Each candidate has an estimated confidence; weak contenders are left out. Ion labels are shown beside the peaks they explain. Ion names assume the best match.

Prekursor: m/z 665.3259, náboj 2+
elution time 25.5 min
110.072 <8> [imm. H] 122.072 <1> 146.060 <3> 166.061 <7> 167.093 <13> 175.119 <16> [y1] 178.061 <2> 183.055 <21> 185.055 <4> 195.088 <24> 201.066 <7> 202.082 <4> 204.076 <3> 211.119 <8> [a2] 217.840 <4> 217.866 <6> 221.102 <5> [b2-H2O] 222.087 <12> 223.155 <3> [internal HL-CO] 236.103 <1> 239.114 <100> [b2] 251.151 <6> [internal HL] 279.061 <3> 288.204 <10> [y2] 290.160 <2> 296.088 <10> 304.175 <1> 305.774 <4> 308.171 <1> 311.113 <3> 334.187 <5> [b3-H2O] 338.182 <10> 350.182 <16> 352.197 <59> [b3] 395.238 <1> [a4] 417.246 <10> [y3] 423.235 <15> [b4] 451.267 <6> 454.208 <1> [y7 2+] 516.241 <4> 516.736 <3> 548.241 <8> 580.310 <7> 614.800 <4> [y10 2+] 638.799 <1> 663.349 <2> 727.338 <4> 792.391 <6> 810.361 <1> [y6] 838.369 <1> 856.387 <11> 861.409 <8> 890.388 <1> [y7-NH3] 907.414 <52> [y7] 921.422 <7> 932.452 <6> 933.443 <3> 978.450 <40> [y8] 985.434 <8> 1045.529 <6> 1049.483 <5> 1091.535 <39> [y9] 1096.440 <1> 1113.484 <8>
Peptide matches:
1. THLAPYS(fo)DELR: very likely
Theoretical neutral mass: 1328.6361 Da
Intensity explained: 59%
From protein: Apolipoprotein A-I (APOA1, P02647)
Location: 185-195
Taxon: Homo sapiens
Order not fixed by the main ion series: Y6-D8

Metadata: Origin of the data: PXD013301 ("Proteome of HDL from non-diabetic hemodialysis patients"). The sample was obtained from Homo sapiens. Sample details: material: HDL from plasma; clinical group: hemodialysis, non-diabetic. The enzyme used for digestion was trypsin. For these measurements the instrument was Q Exactive.